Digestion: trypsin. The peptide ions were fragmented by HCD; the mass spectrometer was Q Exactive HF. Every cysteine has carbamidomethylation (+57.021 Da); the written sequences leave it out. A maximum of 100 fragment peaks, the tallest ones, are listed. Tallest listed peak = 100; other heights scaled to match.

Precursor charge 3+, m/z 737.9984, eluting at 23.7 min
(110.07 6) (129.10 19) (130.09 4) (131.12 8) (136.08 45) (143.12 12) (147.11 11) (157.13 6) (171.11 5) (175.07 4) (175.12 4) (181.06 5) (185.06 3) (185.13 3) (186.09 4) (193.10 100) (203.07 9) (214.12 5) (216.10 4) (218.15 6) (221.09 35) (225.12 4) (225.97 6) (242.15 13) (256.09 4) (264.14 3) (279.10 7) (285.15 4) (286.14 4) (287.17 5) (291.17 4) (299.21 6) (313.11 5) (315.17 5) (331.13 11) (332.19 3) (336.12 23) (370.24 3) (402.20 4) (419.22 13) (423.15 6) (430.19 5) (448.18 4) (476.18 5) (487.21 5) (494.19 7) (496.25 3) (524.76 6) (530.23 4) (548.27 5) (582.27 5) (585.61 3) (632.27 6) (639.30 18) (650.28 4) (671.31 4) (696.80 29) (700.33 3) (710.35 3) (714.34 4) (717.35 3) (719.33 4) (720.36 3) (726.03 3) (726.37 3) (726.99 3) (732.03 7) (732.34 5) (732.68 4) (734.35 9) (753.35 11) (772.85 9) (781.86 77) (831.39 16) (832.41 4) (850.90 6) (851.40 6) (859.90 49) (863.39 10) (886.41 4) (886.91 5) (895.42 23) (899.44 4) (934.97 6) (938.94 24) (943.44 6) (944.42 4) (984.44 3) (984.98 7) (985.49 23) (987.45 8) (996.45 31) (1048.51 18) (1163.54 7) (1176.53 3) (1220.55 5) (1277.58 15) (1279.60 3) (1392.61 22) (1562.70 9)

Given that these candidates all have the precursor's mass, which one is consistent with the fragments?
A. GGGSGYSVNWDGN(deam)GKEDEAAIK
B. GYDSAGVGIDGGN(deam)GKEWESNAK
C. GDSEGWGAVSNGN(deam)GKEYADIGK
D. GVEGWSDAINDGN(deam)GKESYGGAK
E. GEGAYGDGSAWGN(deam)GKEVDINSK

B (GYDSAGVGIDGGN(deam)GKEWESNAK). Tally of matched b and y ions: 1 for A, 30 for B, 2 for C, 4 for D and 1 for E.

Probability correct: 0.99
Identified fragments: a2 193.10; y15++ 781.86; y17++ 859.90; imm Y 136.08; b2 221.09; y20++ 996.45; y13++ 696.80; y19++ 938.94; y18++ 895.42; b3 336.12; y13 1392.61; y1-H2O 129.10; y12++ 639.30; y9 1048.51; y16++ 831.39; y12 1277.58; y4 419.22; int GI-CO 143.12; int ESN 331.13; y1 147.11; y14++ 753.35; y7 863.39; y15 1562.70; y15-H2O++ 772.85; int DS 203.07; y6 734.35; y20-H2O++ 987.45; y10 1163.54; int YD 279.10; b5 494.19; b7-H2O 632.27; y17-NH3++ 851.40; y9++ 524.76; b4 423.15; y2 218.15; y17-H2O++ 850.90; int N(deam)GKE 430.19; int ESN-H2O 313.11; y10++ 582.27; y11 1220.55; y18-NH3++ 886.91; b5-H2O 476.18; y5 548.27; int GVG 214.12; y3-NH3 315.17; int GI 171.11; int NA 186.09; int SAG 216.10; b7 650.28; y18-H2O++ 886.41; int AGVG 285.15; y4-NH3 402.20; y1-NH3 130.09; int DS-CO 175.07; int GID 286.14; y8++ 496.25; y3 332.19; int DS-H2O 185.06